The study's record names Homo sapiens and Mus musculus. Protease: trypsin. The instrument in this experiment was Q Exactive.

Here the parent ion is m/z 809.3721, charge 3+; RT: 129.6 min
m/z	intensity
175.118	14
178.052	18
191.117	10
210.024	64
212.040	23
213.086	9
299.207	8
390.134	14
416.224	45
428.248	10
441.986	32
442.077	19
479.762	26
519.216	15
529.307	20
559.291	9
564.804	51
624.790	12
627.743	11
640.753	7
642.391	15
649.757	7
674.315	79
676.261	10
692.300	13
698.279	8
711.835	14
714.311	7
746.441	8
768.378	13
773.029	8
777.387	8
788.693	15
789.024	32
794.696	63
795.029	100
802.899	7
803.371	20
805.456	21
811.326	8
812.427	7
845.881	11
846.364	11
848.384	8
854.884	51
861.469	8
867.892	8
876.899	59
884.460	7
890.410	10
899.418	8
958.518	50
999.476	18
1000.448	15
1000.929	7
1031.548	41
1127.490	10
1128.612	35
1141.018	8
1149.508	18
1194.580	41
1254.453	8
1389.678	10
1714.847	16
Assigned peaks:
ion	m/z
y1 +R	175.12
y4 +PGS	416.22
y5 +L	529.31
y6 +I	642.39
y7 +Y	805.46
y9 +PE	1031.55
y10^2 +P	564.80
y12 +C[Carbamidomethyl]T	1389.68
y15^2 +PID[Cation:Ca]	876.90
y20^2	1149.51
b3 +KGL	299.21
b4 +E	428.25
b5 +M	559.29
b6 +D	674.32
b8 +PI	884.46
b9^2 +D[Cation:Ca]	519.22
b11^2 +C[Carbamidomethyl]T	649.76
b12^2 +P	698.28
b14^2 +PE	811.33
y15-18^2	867.89
b11-18^2	640.75
prec-18^3	803.37
First choice: KGLEMDPIDC[Carbamidomethyl]TPPEYILPGSR, carrying a calcium ion in place of two protons (+37.947 Da) at an undetermined site (prob. 90%)
Observed mass: 2425.094 Da